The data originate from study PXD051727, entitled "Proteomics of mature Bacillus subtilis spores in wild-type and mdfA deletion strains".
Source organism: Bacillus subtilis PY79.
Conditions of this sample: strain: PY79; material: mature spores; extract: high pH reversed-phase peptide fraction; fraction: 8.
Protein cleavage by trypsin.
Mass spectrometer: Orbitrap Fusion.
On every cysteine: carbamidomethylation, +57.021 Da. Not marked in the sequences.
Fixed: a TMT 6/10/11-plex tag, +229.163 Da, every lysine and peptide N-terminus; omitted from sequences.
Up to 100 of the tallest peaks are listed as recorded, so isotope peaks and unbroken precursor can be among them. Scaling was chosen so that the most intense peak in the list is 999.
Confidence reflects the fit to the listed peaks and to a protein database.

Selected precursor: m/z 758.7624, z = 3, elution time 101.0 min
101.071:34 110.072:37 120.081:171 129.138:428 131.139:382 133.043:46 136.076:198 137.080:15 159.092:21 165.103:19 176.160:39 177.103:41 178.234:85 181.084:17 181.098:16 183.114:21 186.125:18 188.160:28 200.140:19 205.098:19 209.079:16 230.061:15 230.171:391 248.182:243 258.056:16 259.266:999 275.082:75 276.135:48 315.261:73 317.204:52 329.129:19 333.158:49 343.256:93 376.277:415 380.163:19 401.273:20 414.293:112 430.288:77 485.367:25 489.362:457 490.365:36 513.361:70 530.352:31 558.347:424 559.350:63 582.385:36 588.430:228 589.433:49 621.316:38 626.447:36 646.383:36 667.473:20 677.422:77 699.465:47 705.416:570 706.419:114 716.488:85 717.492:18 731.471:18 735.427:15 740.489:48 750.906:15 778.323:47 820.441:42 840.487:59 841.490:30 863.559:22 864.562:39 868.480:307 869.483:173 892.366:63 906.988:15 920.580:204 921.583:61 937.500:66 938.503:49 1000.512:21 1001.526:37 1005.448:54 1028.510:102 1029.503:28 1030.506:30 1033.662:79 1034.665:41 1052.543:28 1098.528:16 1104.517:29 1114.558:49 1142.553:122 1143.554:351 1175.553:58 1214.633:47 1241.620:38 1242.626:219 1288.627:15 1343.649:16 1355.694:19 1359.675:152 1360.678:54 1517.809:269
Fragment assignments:
376.277,y1
489.362,y2
588.430,y3
716.488,y4
863.559,y5
920.580,y6
1033.662,y7
317.204,b1
430.288,b2
558.347,b3
705.416,b4
868.480,b5
1028.510,b6
1142.553,b7
1241.620,b8
699.465,y4-NH3
530.352,a3
677.422,a4
840.487,a5
1000.512,a6
1114.558,a7
177.103,internal GF-CO
205.098,internal GF
275.082,internal CN
276.135,internal QF
333.158,internal GFQ
101.071,immonium Q
120.081,immonium F
133.043,immonium C(cam)
136.076,immonium Y
230.171,intact tag
129.138,reporter
131.139,reporter
137.080,immonium Y isotope
490.365,y2 isotope
559.350,b3 isotope
589.433,y3 isotope
706.419,b4 isotope
717.492,y4 isotope
841.490,a5 isotope
869.483,b5 isotope
921.583,y6 isotope
1034.665,y7 isotope
Best match: SLQFYCNVIGFQVLK
Confidence: firm
Modifications: only the fixed ones
Formula: C101[13C]8H170N22[15N]2O26S
Monoisotopic mass: 2273.2648 Da
Share of listed intensity explained: 59%
Cleavages seen: 14 of 14
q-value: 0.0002
Observed mass: 2273.265 Da
Residues whose order the peaks leave open: none